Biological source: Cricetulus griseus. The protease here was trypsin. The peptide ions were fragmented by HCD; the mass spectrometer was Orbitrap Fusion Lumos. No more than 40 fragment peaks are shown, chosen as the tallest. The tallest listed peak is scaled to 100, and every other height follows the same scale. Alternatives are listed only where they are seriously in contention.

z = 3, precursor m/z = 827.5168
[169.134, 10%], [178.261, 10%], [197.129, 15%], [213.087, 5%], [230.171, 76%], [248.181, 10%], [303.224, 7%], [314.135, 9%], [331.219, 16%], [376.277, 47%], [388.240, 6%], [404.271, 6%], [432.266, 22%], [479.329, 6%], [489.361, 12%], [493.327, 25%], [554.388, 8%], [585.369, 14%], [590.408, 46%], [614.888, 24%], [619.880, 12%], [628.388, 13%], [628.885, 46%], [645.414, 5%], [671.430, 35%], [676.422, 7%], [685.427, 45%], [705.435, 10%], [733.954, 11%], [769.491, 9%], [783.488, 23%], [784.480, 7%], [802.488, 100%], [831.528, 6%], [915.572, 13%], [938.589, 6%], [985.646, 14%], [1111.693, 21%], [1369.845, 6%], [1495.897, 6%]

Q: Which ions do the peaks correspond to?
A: 169.134: int PV-CO, 197.129: int PV, 213.087: int PD, 230.171: cleaved tag, 303.224: a1, 314.135: int PDT, 331.219: b1, 376.277: y1, 404.271: a2, 432.266: b2, 489.361: y2, 493.327: b5++, 554.388: int PVK[TMT6plex], 585.369: b7++, 590.408: y3, 619.880: b8-H2O++, 628.388: b4, 628.885: b8++, 676.422: b9-H2O++, 685.427: b9++, 705.435: y4, 733.954: b10++, 783.488: b11++, 784.480: y5-H2O, 802.488: y5, 915.572: y6, 985.646: b5, 1111.693: y8, 1369.845: b9, 1495.897: y12

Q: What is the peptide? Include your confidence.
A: [TMT6plex]-TTPVK[TMT6plex]PSSLPVIPDTIK[TMT6plex]
Estimated confidence: 0.99
Also possible: -

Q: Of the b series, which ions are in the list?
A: b1, b2, b4, b5, b7, b8, b9, b10 and b11.